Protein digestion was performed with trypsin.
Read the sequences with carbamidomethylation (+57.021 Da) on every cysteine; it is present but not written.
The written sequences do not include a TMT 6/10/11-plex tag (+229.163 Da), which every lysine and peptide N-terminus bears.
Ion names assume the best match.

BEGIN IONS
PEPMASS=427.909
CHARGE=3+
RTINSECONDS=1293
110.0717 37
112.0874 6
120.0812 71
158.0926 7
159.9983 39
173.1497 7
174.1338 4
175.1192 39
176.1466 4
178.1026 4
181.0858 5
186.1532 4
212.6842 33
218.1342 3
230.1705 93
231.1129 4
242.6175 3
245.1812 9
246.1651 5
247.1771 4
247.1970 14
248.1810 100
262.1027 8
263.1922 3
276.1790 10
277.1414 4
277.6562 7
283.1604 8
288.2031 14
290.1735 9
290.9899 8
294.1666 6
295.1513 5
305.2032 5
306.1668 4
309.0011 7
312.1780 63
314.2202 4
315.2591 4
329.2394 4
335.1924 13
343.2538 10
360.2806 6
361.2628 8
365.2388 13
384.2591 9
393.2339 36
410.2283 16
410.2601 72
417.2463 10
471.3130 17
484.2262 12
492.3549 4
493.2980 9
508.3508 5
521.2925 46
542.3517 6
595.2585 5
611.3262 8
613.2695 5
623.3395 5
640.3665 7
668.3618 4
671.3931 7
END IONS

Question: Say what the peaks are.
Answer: {"175.1192": "y1 +R", "288.2031": "y2 +L", "417.2463": "y3 +E", "277.6562": "y4(2+) +H", "611.3262": "y5 +G", "306.1668": "y5(2+)", "343.2538": "b1 +L", "471.3130": "b2 +Q", "542.3517": "b3 +A", "671.3931": "b4 +E", "158.0926": "y1-17", "315.2591": "a1", "110.0717": "immonium H", "112.0874": "immonium R-17", "230.1705": "cleaved tag"}

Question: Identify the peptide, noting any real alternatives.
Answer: LQAEGHELR (very high, 99%)

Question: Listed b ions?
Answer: b1, b2, b3 and b4.

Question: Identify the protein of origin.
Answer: Cell division inhibitor (SEA0049, Q8GIS3), residues 20 to 28.

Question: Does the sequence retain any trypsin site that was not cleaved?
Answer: Missed cleavages: none.